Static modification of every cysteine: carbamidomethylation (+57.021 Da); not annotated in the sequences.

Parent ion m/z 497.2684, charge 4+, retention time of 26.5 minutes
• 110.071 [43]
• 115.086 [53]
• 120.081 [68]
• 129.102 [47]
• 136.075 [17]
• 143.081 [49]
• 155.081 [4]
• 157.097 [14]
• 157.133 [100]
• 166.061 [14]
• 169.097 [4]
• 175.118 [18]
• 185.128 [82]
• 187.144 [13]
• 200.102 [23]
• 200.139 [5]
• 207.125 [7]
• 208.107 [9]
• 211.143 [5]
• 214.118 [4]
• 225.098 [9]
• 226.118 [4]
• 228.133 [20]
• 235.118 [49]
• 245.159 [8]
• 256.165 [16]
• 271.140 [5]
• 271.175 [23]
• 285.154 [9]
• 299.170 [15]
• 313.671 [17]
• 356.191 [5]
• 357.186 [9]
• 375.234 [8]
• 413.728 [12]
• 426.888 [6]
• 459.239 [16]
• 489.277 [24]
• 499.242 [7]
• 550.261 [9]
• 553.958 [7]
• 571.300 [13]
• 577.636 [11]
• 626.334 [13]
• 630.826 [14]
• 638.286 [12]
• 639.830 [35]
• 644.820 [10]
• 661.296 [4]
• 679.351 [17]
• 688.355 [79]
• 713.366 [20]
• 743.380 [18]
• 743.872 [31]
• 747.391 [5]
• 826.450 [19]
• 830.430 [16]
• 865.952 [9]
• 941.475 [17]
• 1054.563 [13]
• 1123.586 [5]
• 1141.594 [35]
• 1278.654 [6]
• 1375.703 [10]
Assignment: LAAAGVQPHSLDLSHNSLR (99%)
Monoisotopic mass: 1985.0443 Da; Protein: Monocyte differentiation antigen CD14 (CD14, P08571); Residues: 244-262; Species: Homo sapiens; Neutral mass: 1985.044 Da; Residues the ladder does not order: L1-A2, G5-Q7, S17-L18
Annotation:
157.133  a2
185.128  b2
688.355  y12 2+
115.086  int. AA-CO
235.118  int. PH
143.081  int. AA
129.102  int. GV-CO
110.071  immonium H
639.830  y11 2+
1141.594  y10
743.872  y13-NH3 2+
489.277  y4
200.102  int. AAG
271.175  y2-NH3
228.133  int. VQ
713.366  y6
826.450  y7
743.380  y13-H2O 2+
175.118  y1
941.475  y8
313.671  y5 2+
679.351  y12-H2O 2+
830.430  y15 2+
459.239  y12 3+
256.165  b3
299.170  int. AAGV
630.826  y11-H2O 2+
157.097  int. GV
626.334  y5
1054.563  y9
571.300  y10 2+
413.728  y7 2+
577.636  y16 3+
1375.703  y12
285.154  int. GVQ
357.186  y6 2+
865.952  y16 2+
225.098  int. HS
550.261  int. PHSLD
375.234  y3
207.125  int. PH-CO
553.958  y15 3+
426.888  y11 3+
1278.654  y11
200.139  int. VQ-CO
271.140  int. AAAG
356.191  int. AGVQ
1123.586  y10-H2O
226.118  int. QP
214.118  int. AAA

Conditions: The sample under study is from Homo sapiens. The sample: material: urine; clinical group: healthy; extract: protein fraction (ultrafiltration retentate, digested); fraction: fraction 7-9; method: LC-MS/MS, Q Exactive. MS/MS fragmentation: HCD.